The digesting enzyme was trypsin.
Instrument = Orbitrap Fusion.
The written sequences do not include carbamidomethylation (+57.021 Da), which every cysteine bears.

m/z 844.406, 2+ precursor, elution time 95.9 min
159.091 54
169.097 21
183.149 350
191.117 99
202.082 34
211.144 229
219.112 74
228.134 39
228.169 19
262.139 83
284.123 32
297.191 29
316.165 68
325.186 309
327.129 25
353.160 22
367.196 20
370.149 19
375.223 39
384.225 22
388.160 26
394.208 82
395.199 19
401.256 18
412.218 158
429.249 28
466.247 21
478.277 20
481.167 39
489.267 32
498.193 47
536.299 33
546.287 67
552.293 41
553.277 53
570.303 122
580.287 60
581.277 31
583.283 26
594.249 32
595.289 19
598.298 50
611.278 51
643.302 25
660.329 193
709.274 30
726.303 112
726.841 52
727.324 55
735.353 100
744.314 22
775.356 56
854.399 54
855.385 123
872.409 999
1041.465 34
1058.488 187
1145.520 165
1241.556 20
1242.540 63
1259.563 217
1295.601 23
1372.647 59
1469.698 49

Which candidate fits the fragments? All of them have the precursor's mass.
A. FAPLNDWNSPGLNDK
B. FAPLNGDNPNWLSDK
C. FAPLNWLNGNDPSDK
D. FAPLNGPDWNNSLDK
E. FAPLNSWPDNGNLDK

E fits best. Ion matches (b and y): 11 for A, 9 for B, 9 for C, 10 for D and 16 for E.

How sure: 99%
Fragment assignments: 159.091: imm(W), 169.097: int. AP, 183.149: int. PL-CO, 191.117: a2, 202.082: int. NS, 211.144: int. PL, 219.112: b2, 228.134: int. LN, 262.139: y2, 316.165: b3, 325.186: int. PLN, 327.129: int. PDN, 370.149: int. NSW-H2O, 375.223: y3, 388.160: int. NSW, 401.256: a4, 412.218: int. PLNS, 429.249: b4, 489.267: y4, 498.193: int. PDNGN, 546.287: y5, 598.298: int. PLNSW, 611.278: int. PDNGNL, 643.302: y6-NH3, 660.329: y6, 726.841: y13-NH3^2+, 735.353: y13^2+, 775.356: y7, 854.399: y8-H2O, 855.385: y8-NH3, 872.409: y8, 1041.465: y9-NH3, 1058.488: y9, 1145.520: y10, 1241.556: y11-H2O, 1242.540: y11-NH3, 1259.563: y11, 1372.647: y12, 1469.698: y13